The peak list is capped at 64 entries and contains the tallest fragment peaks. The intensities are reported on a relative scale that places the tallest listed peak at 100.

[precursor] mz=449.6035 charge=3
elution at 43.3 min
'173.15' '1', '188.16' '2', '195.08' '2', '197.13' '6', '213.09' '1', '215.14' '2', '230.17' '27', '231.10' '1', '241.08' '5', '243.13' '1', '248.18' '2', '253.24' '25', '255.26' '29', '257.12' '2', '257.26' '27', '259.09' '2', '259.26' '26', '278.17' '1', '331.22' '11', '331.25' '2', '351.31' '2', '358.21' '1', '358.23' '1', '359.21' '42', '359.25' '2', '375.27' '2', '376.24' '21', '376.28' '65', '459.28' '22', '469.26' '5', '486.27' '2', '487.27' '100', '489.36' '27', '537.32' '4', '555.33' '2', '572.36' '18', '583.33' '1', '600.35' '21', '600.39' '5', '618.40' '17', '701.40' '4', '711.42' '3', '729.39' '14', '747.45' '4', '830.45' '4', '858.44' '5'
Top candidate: [TMT6plex]-EQIEELK[TMT6plex] (confidence 0.99)
Modified residues: a TMT 6/10/11-plex tag on the N-terminus and a TMT 6/10/11-plex tag on K7
Elemental formula: C54[13C]8H105N11[15N]2O19
Error: +2.1 ppm
Bond coverage: 6 of 6
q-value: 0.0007
Fragment assignments:
* 376.28 = y1
* 489.36 = y2
* 618.40 = y3
* 747.45 = y4
* 359.21 = b1
* 487.27 = b2
* 600.35 = b3
* 729.39 = b4
* 858.44 = b5
* 359.25 = y1-NH3
* 600.39 = y3-H2O
* 469.26 = b2-H2O
* 583.33 = b3-NH3
* 331.22 = a1
* 459.28 = a2
* 572.36 = a3
* 701.40 = a4
* 830.45 = a5
* 215.14 = int(IE-CO)
* 231.10 = int(EE-CO)
* 241.08 = int(EE-H2O)
* 243.13 = int(IE)
* 259.09 = int(EE)
* 230.17 = tag ion

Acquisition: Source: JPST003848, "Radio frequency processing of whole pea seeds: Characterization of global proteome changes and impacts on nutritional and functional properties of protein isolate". The biological source of the sample is Lathyrus oleraceus subsp. oleraceus. Sample conditions: material: seed protein isolate. The digest was prepared with trypsin. Data were collected on Q Exactive.